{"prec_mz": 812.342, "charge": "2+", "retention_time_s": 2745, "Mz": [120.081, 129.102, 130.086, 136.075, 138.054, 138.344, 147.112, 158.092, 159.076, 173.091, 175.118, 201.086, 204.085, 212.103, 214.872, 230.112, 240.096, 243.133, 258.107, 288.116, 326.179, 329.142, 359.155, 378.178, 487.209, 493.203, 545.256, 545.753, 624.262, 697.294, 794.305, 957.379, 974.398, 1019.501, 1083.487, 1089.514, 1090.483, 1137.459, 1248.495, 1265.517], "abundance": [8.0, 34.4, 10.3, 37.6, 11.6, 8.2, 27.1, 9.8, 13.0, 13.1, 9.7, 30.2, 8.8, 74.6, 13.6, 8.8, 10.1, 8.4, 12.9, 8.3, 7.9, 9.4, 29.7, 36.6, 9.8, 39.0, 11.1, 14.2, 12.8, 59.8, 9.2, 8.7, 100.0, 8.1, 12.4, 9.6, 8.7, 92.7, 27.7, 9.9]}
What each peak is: y1 = 147.11; y3 = 378.18; y4 = 493.20; y6 = 697.29; y8 = 974.40; y9 = 1137.46; y10 = 1265.52; b2 = 159.08; b3 = 230.11; b4 = 359.16; b5 = 487.21; y1-18 = 129.10; y1-17 = 130.09; y7-17 = 794.31; y8-17 = 957.38; y10-17 = 1248.50; y10-18(2+) = 624.26; b3-18 = 212.10; int. AE-28 = 173.09; int. AE = 201.09; int. EQ-18 = 240.10; int. EQ = 258.11; int. SAE = 288.12; int. AEQ = 329.14; immonium F = 120.08; immonium Y = 136.08
Sequence: ASAEQYYNGFDC[+57.0215]AK
Match probability: 0.99
Mods: carbamidomethylation on C12
Theoretical neutral mass: 1622.6671 Da
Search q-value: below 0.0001
Protein match: GPR158/179 extracellular domain-containing protein (100118177, A0A7M7G419)
Taxon: Nasonia vitripennis
Order taken from the database: A1-S2, Y7-N8, G9-F10, C12-A13

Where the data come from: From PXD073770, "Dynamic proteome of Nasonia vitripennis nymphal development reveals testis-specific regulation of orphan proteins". Sampled organism(s): Nasonia vitripennis. Digestion: trypsin. Mass spectrometer: Q Exactive HF.